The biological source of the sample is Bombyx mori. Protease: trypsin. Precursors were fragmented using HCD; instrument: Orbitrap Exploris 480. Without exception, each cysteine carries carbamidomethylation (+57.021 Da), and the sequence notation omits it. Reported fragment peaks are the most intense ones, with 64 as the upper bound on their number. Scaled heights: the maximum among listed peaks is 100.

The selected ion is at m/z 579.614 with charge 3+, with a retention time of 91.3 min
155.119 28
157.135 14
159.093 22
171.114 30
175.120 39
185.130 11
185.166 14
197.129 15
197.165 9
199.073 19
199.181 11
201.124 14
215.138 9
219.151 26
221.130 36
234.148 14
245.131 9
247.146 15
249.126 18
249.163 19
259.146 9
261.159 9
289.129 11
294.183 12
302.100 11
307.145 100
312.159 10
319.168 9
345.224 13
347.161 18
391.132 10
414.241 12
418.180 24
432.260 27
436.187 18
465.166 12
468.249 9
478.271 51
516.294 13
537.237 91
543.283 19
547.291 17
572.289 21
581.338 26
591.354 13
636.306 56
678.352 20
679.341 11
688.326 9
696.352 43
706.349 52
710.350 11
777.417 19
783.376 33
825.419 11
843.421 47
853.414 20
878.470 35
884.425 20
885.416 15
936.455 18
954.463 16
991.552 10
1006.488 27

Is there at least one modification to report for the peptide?
Negative.

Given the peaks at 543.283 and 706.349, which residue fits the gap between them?
Subtraction gives 163.066, which matches the residue mass of tyrosine (Y) (163.063).

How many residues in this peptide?
The peptide has 14 residues.

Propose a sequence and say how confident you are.
1. KIGDEYFTFVTECK [near certain, 99%]

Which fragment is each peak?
{"307.145": "y2", "537.237": "y4", "636.306": "y5", "706.349": "b6", "783.376": "y6", "418.180": "y3-H2O", "853.414": "b7", "884.425": "y7", "678.352": "a6", "543.283": "b5", "436.187": "y3", "936.455": "b8-H2O", "954.463": "b8", "465.166": "internal GDEY", "414.241": "b4", "302.100": "internal GDE", "825.419": "a7", "391.132": "internal TEC"}

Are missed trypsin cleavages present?
1 missed, following K1.